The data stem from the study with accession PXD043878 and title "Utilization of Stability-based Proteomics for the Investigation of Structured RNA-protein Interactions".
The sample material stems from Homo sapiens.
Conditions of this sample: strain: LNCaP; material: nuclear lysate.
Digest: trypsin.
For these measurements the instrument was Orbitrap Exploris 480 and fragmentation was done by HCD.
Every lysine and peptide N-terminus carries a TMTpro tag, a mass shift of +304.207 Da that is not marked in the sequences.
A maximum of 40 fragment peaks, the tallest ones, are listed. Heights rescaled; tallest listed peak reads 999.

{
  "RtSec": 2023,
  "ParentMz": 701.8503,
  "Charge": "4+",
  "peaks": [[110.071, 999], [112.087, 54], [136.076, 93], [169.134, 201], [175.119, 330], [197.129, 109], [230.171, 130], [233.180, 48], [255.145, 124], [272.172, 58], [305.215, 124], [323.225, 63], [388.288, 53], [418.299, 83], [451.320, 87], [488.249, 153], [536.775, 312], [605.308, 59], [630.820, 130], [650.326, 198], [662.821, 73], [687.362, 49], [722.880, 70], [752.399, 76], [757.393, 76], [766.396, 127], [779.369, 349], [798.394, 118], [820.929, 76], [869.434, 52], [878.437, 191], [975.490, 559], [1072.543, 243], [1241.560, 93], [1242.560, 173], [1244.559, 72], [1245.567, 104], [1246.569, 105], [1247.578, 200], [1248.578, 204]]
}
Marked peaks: 175.119 -> y1, 272.172 -> y2, 650.326 -> y6, 779.369 -> y7, 878.437 -> y8, 975.490 -> y9, 488.249 -> y9++, 1072.543 -> y10, 536.775 -> y10++, 418.299 -> b1, 605.308 -> b7++, 662.821 -> b8++, 798.394 -> b11++, 255.145 -> y2-NH3, 169.134 -> internal-PV-CO, 197.129 -> internal-PV, 110.071 -> Imm-H, 112.087 -> Imm-R-NH3, 136.076 -> Imm-Y, 305.215 -> intact tag
Matches: {"LM[Oxidation]ENMRNDIASHPPVEGSYAPR": 0.65, "LMENM[Oxidation]RNDIASHPPVEGSYAPR": 0.35}
The site of the modification is ambiguous.
Protein match: Staphylococcal nuclease domain-containing protein 1 (SND1, Q7KZF4)